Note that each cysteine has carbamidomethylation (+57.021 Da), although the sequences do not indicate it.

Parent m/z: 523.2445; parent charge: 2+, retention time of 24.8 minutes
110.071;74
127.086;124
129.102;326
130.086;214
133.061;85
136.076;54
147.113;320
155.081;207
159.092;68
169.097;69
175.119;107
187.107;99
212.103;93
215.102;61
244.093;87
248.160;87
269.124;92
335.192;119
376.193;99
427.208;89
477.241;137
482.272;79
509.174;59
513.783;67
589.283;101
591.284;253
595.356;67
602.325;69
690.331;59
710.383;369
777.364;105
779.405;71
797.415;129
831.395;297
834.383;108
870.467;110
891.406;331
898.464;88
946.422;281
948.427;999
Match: PGGGWNTGGSR
Estimated confidence: 99%
Formula: C43H64N16O15 | Precursor mass error: +0.7 ppm | Matched intensity: 44% | Residues the ladder does not order: G8-S10
Peak identities: 127.086 [a2]; 155.081 [b2]; 159.092 [immonium W]; 175.119 [y1]; 212.103 [b3]; 269.124 [b4]; 376.193 [y4]; 477.241 [y5]; 591.284 [y6]; 777.364 [y7]; 834.383 [y8]; 891.406 [y9]; 948.427 [y10]
Probably mixed in: RPEVLDSTK (2+), giving 147.113 [y1]; 248.160 [y2]; 335.192 [y3]; 482.272 [b4]; 595.356 [b5]; 710.383 [b6]; 797.415 [b7]; 898.464 [b8]

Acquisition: Sample organism: Bos taurus. Sample conditions: material: rod outer segment membranes. The digestion used trypsin. Fragmentation was carried out by HCD, with Orbitrap Exploris 480 as the instrument.